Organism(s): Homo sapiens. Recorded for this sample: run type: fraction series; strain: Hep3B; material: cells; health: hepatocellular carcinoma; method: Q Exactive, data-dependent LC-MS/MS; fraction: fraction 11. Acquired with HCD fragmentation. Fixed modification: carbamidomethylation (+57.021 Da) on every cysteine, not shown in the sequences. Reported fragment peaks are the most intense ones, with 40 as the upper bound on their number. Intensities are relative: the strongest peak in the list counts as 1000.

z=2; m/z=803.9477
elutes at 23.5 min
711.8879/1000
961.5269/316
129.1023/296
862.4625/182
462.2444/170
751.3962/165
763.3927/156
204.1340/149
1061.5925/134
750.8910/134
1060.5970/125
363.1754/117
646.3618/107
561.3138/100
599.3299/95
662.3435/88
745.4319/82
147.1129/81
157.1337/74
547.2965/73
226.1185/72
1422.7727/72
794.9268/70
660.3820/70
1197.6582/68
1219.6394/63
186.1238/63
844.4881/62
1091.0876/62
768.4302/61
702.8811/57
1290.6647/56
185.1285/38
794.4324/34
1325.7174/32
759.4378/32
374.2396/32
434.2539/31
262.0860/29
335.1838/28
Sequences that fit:
* ALPGAHVVVTGGSSGIGK | high
Modifications: none
Elemental formula: C70H119N21O22
Precursor mass error: -1.9 ppm
Cleavages seen: 13 of 17
From protein: 3-ketodihydrosphingosine reductase (KDSR, Q06136)
Protein's organism: Homo sapiens
Residues whose order the peaks leave open: G4-A5, G11-S14
Peaks accounted for: 147.1129 [y1], 204.1340 [y2], 374.2396 [y4], 662.3435 [y8], 763.3927 [y9], 862.4625 [y10], 961.5269 [y11], 1060.5970 [y12], 1197.6582 [y13], 599.3299 [y13^2], 1325.7174 [y15], 1422.7727 [y16], 711.8879 [y16^2], 768.4302 [y17^2], 185.1285 [b2], 547.2965 [b6], 646.3618 [b7], 745.4319 [b8], 1290.6647 [b15], 129.1023 [y1-18], 186.1238 [y2-18], 702.8811 [y16-18^2], 157.1337 [a2], 226.1185 [PGA internal], 363.1754 [PGAH internal], 462.2444 [PGAHV internal], 561.3138 [PGAHVV internal], 1061.5925 [y12 isotope]